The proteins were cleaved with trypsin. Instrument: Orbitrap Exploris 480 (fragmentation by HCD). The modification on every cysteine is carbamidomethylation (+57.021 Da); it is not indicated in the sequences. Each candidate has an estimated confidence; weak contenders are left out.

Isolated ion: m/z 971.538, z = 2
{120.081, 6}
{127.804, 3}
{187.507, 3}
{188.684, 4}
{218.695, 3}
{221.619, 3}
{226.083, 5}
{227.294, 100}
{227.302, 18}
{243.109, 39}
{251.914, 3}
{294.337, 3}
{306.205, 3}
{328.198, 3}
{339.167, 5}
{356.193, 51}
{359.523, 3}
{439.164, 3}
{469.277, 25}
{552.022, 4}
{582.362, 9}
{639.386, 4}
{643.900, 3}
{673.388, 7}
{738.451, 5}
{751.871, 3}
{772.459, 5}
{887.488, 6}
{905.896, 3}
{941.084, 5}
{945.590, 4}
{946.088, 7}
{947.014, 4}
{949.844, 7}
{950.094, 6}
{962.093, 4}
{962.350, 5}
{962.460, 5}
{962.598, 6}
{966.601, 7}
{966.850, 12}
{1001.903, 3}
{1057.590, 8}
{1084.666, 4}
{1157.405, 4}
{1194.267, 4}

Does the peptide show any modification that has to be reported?
Reportable modification: yes; oxidation on M8.

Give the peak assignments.
356.193 b3 | 243.109 b2 | 469.277 b4 | 582.362 b5 | 1057.590 y10 | 673.388 y6 | 887.488 y8 | 738.451 b7 | 226.083 b2-NH3 | 772.459 y7 | 339.167 b3-NH3 | 639.386 b6 | 328.198 a3

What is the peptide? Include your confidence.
{"NQLILGVM(ox)GIDVALNDIK": "99%"}